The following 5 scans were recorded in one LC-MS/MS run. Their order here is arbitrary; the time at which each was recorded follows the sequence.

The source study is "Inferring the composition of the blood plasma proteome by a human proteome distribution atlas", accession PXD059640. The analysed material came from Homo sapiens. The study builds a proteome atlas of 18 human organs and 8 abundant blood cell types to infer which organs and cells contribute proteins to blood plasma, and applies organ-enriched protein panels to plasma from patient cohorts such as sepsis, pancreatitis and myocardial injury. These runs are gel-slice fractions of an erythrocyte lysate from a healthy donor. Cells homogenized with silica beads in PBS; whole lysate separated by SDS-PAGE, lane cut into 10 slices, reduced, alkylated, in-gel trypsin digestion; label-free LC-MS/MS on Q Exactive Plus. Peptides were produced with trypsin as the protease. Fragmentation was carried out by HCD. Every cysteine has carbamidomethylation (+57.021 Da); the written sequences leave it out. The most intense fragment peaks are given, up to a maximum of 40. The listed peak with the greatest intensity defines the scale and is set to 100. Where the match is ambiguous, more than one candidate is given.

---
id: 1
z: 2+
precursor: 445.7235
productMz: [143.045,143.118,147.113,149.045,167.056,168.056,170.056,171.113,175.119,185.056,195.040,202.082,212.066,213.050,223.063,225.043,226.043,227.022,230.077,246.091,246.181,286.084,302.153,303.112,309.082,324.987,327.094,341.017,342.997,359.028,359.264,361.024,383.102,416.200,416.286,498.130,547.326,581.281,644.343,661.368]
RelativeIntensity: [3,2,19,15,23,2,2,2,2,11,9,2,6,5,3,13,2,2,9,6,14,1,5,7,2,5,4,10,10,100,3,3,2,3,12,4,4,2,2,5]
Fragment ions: 147.11 y1 | 202.08 a2 | 212.07 b2-H2O | 213.05 b2-NH3 | 230.08 b2 | 246.18 y2 | 302.15 MGL internal | 303.11 NMG internal | 327.09 b3-NH3 | 359.26 y3 | 416.29 y4 | 547.33 y5 | 644.34 y6-NH3 | 661.37 y6
Hits: {"DNNMGLVK": "99%"}
Elution time: 36.7 minutes

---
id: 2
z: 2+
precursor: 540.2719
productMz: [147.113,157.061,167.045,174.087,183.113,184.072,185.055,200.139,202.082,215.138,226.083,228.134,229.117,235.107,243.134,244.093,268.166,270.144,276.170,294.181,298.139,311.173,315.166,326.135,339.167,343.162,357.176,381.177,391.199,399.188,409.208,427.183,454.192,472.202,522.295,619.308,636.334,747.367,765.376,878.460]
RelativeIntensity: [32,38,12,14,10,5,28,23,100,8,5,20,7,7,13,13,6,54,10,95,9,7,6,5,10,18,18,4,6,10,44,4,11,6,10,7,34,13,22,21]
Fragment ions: 147.11 y1 | 174.09 a2 | 184.07 b2-H2O | 185.06 b2-NH3 | 200.14 NL-CO internal | 202.08 b2 | 215.14 LE-CO internal | 226.08 EN-H2O internal | 228.13 NL internal | 229.12 ID internal | 243.13 LE internal | 244.09 EN internal | 276.17 y2-H2O | 294.18 y2 | 298.14 b3-NH3 | 315.17 b3 | 339.17 NLE-H2O internal | 343.16 NID internal | 357.18 NLE internal | 391.20 y3-H2O | 409.21 y3 | 427.18 b4-NH3 | 472.20 ENID internal | 522.30 y4 | 619.31 y5-NH3 | 636.33 y5 | 747.37 y6-H2O | 765.38 y6 | 878.46 y7
Hits: {"SNLENIDFK": "99%"}
Elution time: 53.8 minutes

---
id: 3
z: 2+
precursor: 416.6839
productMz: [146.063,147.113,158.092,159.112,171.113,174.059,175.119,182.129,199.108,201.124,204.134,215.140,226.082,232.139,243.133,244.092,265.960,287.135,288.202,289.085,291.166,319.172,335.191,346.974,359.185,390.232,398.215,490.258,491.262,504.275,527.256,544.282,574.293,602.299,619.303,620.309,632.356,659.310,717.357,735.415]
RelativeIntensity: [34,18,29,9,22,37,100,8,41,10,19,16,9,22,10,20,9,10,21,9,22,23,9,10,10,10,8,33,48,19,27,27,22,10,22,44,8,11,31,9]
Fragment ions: 146.06 a1 | 158.09 y1-NH3 | 174.06 b1 | 175.12 y1 | 232.14 y2 | 289.09 b2 | 319.17 y3 | 398.22 y4-H2O | 527.26 y5-NH3 | 544.28 y5 | 659.31 y6
Hits: {"(+42.01)-MDQPSGR": "99%"}
Elution time: 27.8 minutes

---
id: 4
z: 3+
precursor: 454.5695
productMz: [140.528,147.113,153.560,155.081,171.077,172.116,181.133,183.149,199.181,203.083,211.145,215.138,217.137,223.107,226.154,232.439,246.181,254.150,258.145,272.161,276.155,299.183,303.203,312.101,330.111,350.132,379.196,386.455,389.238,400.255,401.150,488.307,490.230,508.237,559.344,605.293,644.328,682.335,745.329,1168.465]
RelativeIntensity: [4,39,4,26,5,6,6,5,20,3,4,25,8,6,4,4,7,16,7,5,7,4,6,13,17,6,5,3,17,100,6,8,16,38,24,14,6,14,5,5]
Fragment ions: 147.11 y1 | 155.08 PG internal | 183.15 PL-CO internal | 211.15 PL internal | 246.18 y2 | 254.15 PGV internal | 258.15 y5++ | 303.20 y3 | 379.20 b3 | 400.26 y4 | 490.23 b4-H2O | 508.24 b4 | 605.29 b5 | 644.33 y6
Hits: {"KSYEPLEDPGVK": "99%"}
Elution time: 39.2 minutes

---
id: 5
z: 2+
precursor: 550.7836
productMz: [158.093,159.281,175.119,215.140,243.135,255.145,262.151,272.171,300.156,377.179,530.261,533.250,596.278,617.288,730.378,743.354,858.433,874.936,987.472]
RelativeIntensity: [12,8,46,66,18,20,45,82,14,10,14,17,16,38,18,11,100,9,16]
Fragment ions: 158.09 y1-NH3 | 175.12 y1 | 215.14 a2 | 243.14 b2 | 255.15 y2-NH3 | 272.17 y2 | 300.16 b3 | 530.26 y4 | 617.29 y5 | 730.38 y6 | 858.43 y8 | 987.47 y9
Hits: {"LEGALSEEPR": "99%"}
Elution time: 38.1 minutes